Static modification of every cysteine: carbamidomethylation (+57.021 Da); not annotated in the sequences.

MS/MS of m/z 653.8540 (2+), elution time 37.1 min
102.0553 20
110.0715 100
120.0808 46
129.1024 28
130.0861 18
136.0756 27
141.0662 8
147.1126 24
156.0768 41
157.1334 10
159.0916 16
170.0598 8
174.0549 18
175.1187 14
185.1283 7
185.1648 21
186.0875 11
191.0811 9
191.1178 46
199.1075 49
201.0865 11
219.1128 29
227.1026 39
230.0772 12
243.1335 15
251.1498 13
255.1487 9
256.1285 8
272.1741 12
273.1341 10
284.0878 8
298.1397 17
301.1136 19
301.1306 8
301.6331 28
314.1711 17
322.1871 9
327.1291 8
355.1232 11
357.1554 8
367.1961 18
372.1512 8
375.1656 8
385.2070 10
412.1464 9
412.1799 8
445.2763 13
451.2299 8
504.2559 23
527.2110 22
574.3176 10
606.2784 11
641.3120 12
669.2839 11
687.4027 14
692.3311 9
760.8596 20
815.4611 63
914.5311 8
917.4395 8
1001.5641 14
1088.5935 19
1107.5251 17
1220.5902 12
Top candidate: AFSSVGALEGQLK
Reliability: 99%
Molecular formula: C58H95N15O19; Share of listed intensity explained: 32%; Bonds covered: 8 of 12; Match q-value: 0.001; Cleavage: one end was not made by the enzyme; Order not fixed by the main ion series: A1-F2, G6-A7, G10-L12
Interpreted peaks: immonium E 102.0553, immonium F 120.0808, y1-H2O 129.1024, y1-NH3 130.0861, y1 147.1126, a2 191.1178, b2 219.1128, int. ALE 314.1711, b4-H2O 375.1656, y4 445.2763, y5 574.3176, y6 687.4027, y8 815.4611, y9 914.5311, y10 1001.5641, y11 1088.5935

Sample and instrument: The sample originates from Xenopus laevis. The study characterises the protein composition of calvaria (frontoparietal) bone from metamorphic Xenopus laevis tadpoles, to compare variation between sister proteins produced by gene duplication. Bone matrix proteins were extracted sequentially with guanidine (E1) and then EDTA (E2) and analysed by shotgun proteomics. Sample conditions: material: calvaria bone (frontoparietal); time: stage NF60 (metamorphic tadpole). The sample was digested using trypsin. Recorded with HCD fragmentation (instrument: Q Exactive HF-X).